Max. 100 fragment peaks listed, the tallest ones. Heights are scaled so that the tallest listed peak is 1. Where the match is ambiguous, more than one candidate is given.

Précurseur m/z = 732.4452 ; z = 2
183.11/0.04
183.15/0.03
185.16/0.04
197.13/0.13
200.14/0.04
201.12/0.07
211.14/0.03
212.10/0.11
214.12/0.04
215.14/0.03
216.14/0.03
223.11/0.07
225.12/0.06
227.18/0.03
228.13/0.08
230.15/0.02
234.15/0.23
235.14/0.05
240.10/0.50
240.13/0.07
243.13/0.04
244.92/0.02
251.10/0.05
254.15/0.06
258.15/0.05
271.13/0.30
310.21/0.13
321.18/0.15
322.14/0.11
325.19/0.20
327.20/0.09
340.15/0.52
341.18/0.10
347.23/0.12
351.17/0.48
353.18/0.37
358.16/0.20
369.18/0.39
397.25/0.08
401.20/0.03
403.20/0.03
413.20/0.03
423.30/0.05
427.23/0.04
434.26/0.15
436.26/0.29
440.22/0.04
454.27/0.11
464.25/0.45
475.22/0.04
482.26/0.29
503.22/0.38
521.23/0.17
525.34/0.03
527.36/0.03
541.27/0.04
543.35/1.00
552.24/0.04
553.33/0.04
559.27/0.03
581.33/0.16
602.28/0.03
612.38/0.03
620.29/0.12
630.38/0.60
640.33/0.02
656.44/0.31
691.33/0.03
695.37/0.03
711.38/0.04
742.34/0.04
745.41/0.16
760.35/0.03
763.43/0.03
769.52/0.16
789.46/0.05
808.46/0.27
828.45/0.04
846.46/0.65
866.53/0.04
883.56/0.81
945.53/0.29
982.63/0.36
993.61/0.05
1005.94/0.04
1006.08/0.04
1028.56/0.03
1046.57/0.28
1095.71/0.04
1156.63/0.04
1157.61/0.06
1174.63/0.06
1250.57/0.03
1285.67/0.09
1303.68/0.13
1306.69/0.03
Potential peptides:
1) (-17.03)-QLGSLVNIIPVISK (0.99)
Modified residues: cyclisation to pyroglutamate on the N-terminus
Elemental formula: C68H118N16O19
Calculated monoisotopic mass: 1462.8759 Da
Precursor mass error: -0.0 ppm
Share of listed intensity explained: 45%
Bond coverage: 9 of 13
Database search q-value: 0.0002
From protein: Cell division control protein 11 (CDC11, P32458)
Protein positions: 159-172
Organism: Saccharomyces cerevisiae
Residues the ladder does not order: Q1-L2, G3-S4, P10-V11, S13-K14
Ions assigned:
543.35  y(5)
883.56  y(8)
351.17  b(4)-H2O
464.25  b(5)-H2O
369.18  b(4)
982.63  y(9)
656.44  y(6)
482.26  b(5)
808.46  b(8)
234.15  y(2)
581.33  b(6)
769.52  y(7)
197.13  a(2)
310.21  IPV internal
347.23  y(3)
454.27  a(5)
341.18  a(4)
327.20  LVN internal
397.25  PVIS internal
240.13  LGS-H2O internal
254.15  a(3)
225.12  b(2)
258.15  LGS internal
423.30  IIPV internal
866.53  y(8)-NH3
1095.71  y(10)
553.33  a(6)
525.34  y(5)-H2O
695.37  b(7)
216.14  y(2)-H2O

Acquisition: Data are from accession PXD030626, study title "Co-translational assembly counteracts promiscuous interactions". Taxon: Saccharomyces cerevisiae. The sample: material: affinity pull-down eluate. Protein cleavage by trypsin. Tandem mass spectra were obtained on Orbitrap Fusion Lumos. The software merged each recognised isotope cluster into one peak at charge 1.